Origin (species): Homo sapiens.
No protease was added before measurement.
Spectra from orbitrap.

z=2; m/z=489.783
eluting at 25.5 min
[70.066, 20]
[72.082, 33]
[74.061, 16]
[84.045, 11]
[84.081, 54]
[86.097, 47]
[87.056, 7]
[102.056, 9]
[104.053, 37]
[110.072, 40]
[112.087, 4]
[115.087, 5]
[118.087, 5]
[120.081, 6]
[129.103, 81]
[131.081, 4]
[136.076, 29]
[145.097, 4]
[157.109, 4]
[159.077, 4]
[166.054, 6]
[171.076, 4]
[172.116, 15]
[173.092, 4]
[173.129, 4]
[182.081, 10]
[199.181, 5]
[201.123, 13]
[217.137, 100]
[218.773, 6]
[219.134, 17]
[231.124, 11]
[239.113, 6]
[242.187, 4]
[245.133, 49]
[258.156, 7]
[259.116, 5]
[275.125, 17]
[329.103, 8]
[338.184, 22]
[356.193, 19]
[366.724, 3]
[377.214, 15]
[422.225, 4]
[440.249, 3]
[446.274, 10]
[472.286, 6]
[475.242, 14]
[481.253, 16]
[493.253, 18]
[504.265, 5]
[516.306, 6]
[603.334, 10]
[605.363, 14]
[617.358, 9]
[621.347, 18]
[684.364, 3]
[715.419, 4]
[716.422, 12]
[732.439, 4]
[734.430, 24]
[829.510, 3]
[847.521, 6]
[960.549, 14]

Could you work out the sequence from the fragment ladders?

In neutral form, the 2+ precursor at m/z 489.783 has a mass of 977.551 Da.

y series read C-terminus first; origin at water plus a proton (19.018):
y1 118.087: +99.069 = V
y2 219.134: +101.047 = T
y3 356.193: +137.059 = H
y4 493.253: +137.060 = H
y5 621.347: +128.094 = K
y6 734.430: +113.083 = L/I
y7 847.521: +113.091 = L/I
MH+ exceeds the last y ion by 131.04, corresponding to M

Match: MLIKHHTV, calculated mass 977.548 Da. The mass differences alone cannot distinguish L from I.

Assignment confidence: high
Marked peaks:
72.082 Imm-V
74.061 Imm-T
84.081 Imm-K-NH3
86.097 Imm-L/I
104.053 Imm-M
110.072 Imm-H
118.087 y1
201.123 y2-H2O
217.137 a2
219.134 y2
239.113 int. HT
242.187 int. IK
245.133 b2
275.125 int. HH
338.184 y3-H2O
356.193 y3
475.242 y4-H2O
493.253 y4
504.265 int. KHHT
516.306 int. IKHH
603.334 y5-H2O
605.363 b5-H2O
621.347 y5
716.422 y6-H2O
734.430 y6
829.510 y7-H2O
847.521 y7